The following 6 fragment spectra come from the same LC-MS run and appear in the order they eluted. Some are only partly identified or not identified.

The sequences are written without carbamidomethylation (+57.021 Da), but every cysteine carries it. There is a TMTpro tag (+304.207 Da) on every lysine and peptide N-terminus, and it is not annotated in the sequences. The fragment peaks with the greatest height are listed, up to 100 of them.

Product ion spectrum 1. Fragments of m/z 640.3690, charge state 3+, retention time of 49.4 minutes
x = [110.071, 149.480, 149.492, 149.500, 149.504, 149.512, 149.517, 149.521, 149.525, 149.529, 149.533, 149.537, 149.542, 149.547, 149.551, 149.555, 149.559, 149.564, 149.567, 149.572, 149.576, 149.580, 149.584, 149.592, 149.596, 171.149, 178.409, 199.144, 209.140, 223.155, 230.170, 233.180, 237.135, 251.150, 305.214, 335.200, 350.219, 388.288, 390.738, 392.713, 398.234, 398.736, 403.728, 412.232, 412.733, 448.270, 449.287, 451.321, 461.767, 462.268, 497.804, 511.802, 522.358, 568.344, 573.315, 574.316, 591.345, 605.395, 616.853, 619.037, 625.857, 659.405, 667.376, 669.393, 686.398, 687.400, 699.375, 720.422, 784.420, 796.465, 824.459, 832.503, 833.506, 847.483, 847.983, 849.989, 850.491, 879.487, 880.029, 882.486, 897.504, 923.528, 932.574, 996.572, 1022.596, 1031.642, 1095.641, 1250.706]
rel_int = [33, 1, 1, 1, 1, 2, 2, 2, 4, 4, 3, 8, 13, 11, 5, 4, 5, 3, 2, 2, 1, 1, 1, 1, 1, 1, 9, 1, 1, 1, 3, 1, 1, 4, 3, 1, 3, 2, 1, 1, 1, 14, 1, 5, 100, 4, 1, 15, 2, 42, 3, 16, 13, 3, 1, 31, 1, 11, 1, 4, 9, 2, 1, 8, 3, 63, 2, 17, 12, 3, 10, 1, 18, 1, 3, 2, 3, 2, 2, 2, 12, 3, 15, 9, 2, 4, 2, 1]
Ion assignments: 451.32: y1 +K | 522.36: y2 +A | 669.39: y3 +M[Oxidation] | 335.20: y3²⁺ | 784.42: y4 +D | 392.71: y4²⁺ | 897.50: y5 +L | 996.57: y6 +V | 1095.64: y7 +V | 616.85: y8²⁺ +H | 574.32: b3 +PGD | 687.40: b4 +L | 824.46: b5 +H | 412.73: b5²⁺ | 923.53: b6 +V | 462.27: b6²⁺ | 1022.60: b7 +V | 511.80: b7²⁺ | 568.34: b8²⁺ +L | 1250.71: b9 +D | 625.86: b9²⁺ | 699.38: b10²⁺ +M[Oxidation] | 605.40: y3-CH4SO | 720.42: y4-CH4SO | 833.51: y5-CH4SO | 879.49: y5-H2O | 932.57: y6-CH4SO | 1031.64: y7-CH4SO | 403.73: b5-H2O²⁺ | 659.41: a4 | 796.47: a5 | 619.04: p-CH4SO³⁺ | 171.15: int. VV-CO | 199.14: int. VV | 209.14: int. HV-CO | 223.16: int. LH-CO | 237.14: int. HV | 251.15: int. LH | 350.22: int. LHV | 449.29: int. LHVV | 110.07: immonium H | 305.21: tag ion
Possible peptides:
1) PGDLHVVLDM[Oxidation]AK (prob. 99%)

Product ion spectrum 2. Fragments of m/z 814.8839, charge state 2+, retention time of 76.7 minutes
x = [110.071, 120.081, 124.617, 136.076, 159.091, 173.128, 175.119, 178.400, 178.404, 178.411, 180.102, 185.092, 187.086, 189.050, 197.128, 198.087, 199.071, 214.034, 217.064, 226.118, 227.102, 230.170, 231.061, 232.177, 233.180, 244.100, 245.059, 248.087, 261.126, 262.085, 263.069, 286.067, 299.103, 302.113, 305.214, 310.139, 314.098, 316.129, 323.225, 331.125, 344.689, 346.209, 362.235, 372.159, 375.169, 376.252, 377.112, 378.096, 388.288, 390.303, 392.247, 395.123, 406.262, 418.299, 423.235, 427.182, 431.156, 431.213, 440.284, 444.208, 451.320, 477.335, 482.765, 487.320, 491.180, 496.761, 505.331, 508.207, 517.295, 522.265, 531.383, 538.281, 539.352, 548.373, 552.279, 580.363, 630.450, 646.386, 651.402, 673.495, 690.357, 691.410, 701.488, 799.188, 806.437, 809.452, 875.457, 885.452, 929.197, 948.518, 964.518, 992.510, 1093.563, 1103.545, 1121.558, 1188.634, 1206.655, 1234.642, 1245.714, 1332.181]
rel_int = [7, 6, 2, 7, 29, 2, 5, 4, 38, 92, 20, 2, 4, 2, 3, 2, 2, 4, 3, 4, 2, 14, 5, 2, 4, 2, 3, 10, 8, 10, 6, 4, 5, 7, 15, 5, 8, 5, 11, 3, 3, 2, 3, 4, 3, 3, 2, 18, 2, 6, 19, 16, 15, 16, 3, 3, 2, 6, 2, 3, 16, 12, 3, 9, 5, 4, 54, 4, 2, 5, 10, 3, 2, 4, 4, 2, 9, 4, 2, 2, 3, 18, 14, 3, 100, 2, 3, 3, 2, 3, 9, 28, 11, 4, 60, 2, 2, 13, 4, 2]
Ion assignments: 248.09: y2 +ND | 395.12: y3 +M[Oxidation] | 508.21: y4 +L | 406.26: b1 +T | 505.33: b2 +V | 691.41: b3 +W | 806.44: b4 +D | 992.51: b5 +W | 1121.56: b6 +E | 1234.64: b7 +L | 231.06: y2-NH3 | 331.13: y3-CH4SO | 377.11: y3-H2O | 378.10: y3-NH3 | 444.21: y4-CH4SO | 491.18: y4-NH3 | 487.32: b2-H2O | 1103.55: b6-H2O | 477.34: a2 | 964.52: a5 | 1093.56: a6 | 1206.66: a7 | 261.13: int. LM[Oxidation] | 262.09: int. M[Oxidation]N | 302.11: int. WD | 316.13: int. WE | 375.17: int. LM[Oxidation]N | 431.16: int. DWE | 159.09: immonium W | 305.21: tag ion
Possible peptides:
1) TVWDWELM[Oxidation]ND (prob. 99%)

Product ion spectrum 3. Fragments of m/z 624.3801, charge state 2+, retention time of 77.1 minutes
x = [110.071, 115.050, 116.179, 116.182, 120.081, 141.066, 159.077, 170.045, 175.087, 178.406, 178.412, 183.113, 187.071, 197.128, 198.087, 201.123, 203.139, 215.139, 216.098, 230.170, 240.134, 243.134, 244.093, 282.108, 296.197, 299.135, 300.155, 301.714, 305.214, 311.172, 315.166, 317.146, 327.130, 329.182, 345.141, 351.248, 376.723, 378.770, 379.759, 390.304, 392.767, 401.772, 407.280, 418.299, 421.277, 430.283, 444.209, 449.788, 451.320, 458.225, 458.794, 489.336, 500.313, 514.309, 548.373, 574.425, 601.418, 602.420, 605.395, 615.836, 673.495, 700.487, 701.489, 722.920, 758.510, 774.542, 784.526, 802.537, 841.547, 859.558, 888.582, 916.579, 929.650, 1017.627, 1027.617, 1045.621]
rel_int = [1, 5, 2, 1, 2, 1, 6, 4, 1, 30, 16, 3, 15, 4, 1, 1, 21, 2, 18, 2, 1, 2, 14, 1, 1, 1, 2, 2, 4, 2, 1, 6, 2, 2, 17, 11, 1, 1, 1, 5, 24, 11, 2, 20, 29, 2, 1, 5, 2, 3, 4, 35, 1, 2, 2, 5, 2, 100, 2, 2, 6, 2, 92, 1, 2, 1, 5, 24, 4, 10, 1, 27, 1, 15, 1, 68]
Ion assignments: 203.14: y2 +IA | 418.30: b1 +L | 489.34: b2 +A | 602.42: b3 +L | 701.49: b4 +V | 802.54: b5 +T | 859.56: b6 +G | 916.58: b7 +G | 1045.62: b8 +E | 784.53: b5-H2O | 841.55: b6-H2O | 1027.62: b8-H2O | 390.30: a1 | 574.43: a3 | 673.50: a4 | 774.54: a5 | 888.58: a7 | 1017.63: a8 | 115.05: int. GG | 141.07: int. TG-H2O | 159.08: int. TG | 183.11: int. VT-H2O | 187.07: int. GE | 198.09: int. TGG-H2O | 201.12: int. VT | 215.14: int. EI-CO | 216.10: int. TGG | 243.13: int. EI | 244.09: int. GGE | 300.16: int. GEI | 315.17: int. VTGG | 345.14: int. TGGE | 305.21: tag ion
Possible peptides:
1) LALVTGGEIA (prob. 99%)

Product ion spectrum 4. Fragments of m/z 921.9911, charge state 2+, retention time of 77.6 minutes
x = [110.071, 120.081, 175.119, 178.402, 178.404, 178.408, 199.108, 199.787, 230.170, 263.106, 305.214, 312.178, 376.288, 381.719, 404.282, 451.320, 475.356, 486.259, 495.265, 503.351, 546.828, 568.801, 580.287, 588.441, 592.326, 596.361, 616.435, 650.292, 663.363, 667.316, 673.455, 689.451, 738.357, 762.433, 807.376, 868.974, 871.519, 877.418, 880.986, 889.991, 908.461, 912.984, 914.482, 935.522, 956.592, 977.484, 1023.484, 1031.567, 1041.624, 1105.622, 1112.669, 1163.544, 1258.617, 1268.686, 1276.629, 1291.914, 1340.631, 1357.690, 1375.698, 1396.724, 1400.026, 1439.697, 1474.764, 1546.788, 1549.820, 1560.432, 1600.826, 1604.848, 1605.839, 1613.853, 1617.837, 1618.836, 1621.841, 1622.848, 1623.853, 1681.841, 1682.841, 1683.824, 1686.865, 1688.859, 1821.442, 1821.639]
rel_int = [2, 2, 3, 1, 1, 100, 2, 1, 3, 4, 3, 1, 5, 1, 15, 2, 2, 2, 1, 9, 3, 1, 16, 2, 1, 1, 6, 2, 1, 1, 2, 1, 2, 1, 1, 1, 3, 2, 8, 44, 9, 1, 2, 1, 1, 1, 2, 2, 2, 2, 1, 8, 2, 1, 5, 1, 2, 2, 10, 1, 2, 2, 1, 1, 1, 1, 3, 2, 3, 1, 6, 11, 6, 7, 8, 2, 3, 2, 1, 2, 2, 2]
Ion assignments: 175.12: y1 +R | 580.29: y4 +E[Dehydrated]FF | 667.32: y5 +S | 738.36: y6 +A | 908.46: y8 +VA | 1023.48: y9 +D | 1340.63: y12 +IGM[Oxidation] | 1439.70: y13 +V | 404.28: b1 +V | 503.35: b2 +V | 616.44: b3 +I | 673.46: b4 +G | 935.52: b6 +M[Oxidation]D | 1105.62: b8 +VA | 650.29: y5-NH3 | 1163.54: y11-CH4SO | 1276.63: y12-CH4SO | 1375.70: y13-CH4SO | 871.52: b6-CH4SO | 1041.62: b8-CH4SO | 1112.67: b9-CH4SO | 376.29: a1 | 475.36: a2 | 588.44: a3 | 889.99: p-CH4SO²⁺ | 912.98: p-H2O²⁺ | 120.08: immonium F | 305.21: tag ion
Possible peptides:
1) VVIGM[Oxidation]DVAASE[Dehydrated]FFR (prob. 75%)
2) VVIGM[Oxidation]DVAAS[Dehydrated]EFFR (prob. 10%)
The fragments leave the site open.

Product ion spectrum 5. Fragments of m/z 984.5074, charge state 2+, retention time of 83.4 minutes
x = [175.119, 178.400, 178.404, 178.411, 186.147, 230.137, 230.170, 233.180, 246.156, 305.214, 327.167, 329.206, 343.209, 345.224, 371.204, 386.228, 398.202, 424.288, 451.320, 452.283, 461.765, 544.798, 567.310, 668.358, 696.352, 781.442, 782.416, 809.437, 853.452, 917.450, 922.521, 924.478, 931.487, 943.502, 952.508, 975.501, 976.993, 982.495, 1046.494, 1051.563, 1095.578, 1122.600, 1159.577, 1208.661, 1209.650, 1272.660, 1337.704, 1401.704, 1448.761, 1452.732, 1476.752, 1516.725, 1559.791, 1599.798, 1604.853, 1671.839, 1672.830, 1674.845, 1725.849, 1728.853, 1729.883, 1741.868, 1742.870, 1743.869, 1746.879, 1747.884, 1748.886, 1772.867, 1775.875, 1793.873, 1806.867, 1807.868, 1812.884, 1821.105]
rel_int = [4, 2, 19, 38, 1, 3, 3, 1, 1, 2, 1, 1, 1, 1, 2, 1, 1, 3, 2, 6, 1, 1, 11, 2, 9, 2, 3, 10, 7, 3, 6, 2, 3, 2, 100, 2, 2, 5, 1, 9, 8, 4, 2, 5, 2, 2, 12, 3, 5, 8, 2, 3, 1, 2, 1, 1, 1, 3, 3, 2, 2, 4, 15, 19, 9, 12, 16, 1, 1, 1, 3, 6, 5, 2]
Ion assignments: 175.12: y1 +R | 246.16: y2 +A | 345.22: y3 +V | 917.45: y9 | 1046.49: y10 +E | 1159.58: y11 +L | 1272.66: y12 +I | 1401.70: y13 +E | 1516.73: y14 +D | 452.28: b1 +F | 567.31: b2 +D | 696.35: b3 +E | 809.44: b4 +I | 922.52: b5 +L | 1051.56: b6 +E | 1122.60: b7 +A | 1476.75: b11 | 782.42: y8-CH4SO | 853.45: y9-CH4SO | 982.50: y10-CH4SO | 1095.58: y11-CH4SO | 1208.66: y12-CH4SO | 1337.70: y13-CH4SO | 1452.73: y14-CH4SO | 1559.79: b12-CH4SO | 1775.88: b14-H2O | 424.29: a1 | 668.36: a3 | 781.44: a4 | 1448.76: a11 | 952.51: p-CH4SO²⁺ | 975.50: p-H2O²⁺ | 305.21: tag ion
Possible peptides:
1) FDEILEASD[Dehydrated]GIM[Oxidation]VAR (prob. 70%)
2) FDEILEAS[Dehydrated]DGIM[Oxidation]VAR (prob. 15%)
The fragments leave the site open.

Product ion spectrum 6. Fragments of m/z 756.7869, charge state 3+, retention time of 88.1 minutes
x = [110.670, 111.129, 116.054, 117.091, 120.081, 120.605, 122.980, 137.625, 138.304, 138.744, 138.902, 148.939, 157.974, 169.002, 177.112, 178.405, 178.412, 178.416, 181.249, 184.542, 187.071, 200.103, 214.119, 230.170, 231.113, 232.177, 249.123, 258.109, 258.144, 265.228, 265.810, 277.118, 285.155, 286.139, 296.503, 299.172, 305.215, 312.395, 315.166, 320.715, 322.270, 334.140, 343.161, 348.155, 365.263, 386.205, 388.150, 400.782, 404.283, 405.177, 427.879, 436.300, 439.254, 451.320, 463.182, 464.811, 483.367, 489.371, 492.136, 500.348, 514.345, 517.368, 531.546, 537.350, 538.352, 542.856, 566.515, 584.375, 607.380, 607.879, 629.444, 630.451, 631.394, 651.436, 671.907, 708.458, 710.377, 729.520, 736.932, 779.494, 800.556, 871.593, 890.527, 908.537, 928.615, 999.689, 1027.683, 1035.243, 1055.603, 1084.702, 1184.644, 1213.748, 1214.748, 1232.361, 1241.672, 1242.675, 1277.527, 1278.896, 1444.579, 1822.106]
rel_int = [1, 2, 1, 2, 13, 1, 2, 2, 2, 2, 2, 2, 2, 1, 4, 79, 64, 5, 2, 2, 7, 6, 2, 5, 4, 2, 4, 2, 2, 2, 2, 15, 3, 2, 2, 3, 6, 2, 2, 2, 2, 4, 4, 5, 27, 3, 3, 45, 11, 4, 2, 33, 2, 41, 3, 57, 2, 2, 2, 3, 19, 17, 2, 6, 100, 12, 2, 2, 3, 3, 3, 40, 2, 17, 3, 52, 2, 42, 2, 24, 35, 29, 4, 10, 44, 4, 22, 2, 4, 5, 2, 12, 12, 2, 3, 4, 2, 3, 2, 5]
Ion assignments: 451.32: y1 +K | 538.35: y2 +S | 651.44: y3 +I | 708.46: y4 +G | 779.49: y5 +A | 908.54: y6 +E | 1055.60: y7 +F | 1184.64: y8 +E | 1241.67: y9 +G | 404.28: b1 +V | 517.37: b2 +L | 630.45: b3 +I | 729.52: b4 +V | 800.56: b5 +A | 871.59: b6 +A | 928.62: b7 +G | 1027.68: b8 +V | 1084.70: b9 +G | 1213.75: b10 +E | 890.53: y6-H2O | 489.37: a2 | 999.69: a8 | 187.07: int. GE | 200.10: int. AAG | 214.12: int. GVG | 249.12: int. EF-CO | 258.11: int. EAG | 258.14: int. GIS | 277.12: int. EF | 285.16: int. AGVG | 286.14: int. VGE | 299.17: int. VAAG | 334.14: int. GEF | 343.16: int. GVGE | 348.16: int. FEA | 405.18: int. FEAG | 463.18: int. GEFE | 120.08: immonium F | 305.22: tag ion | 1214.75: b10 13C | 1242.68: y9 13C
Possible peptides:
1) VLIVAAGVGEFEAGISK (prob. 99%)

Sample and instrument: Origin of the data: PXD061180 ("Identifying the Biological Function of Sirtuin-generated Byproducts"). The biological source of the sample is Homo sapiens. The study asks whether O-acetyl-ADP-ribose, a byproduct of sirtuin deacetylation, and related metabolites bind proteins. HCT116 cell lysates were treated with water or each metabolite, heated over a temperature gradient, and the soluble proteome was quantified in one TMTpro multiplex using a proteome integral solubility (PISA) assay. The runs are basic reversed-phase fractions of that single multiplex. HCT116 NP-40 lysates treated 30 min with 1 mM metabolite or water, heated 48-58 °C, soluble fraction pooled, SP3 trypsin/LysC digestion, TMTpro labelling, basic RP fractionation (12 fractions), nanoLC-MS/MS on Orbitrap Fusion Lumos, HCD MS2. Sample details: strain: HCT116; material: cell lysate; extract: soluble fraction after 48-58 °C heat gradient; multiplexed treatments: water control, O-acetyl-ADP-ribose, ADP-ribose, nicotinamide, NAD, AMP (1 mM each). The enzyme used for digestion was trypsin. Run on Orbitrap Fusion Lumos, fragmented with HCD.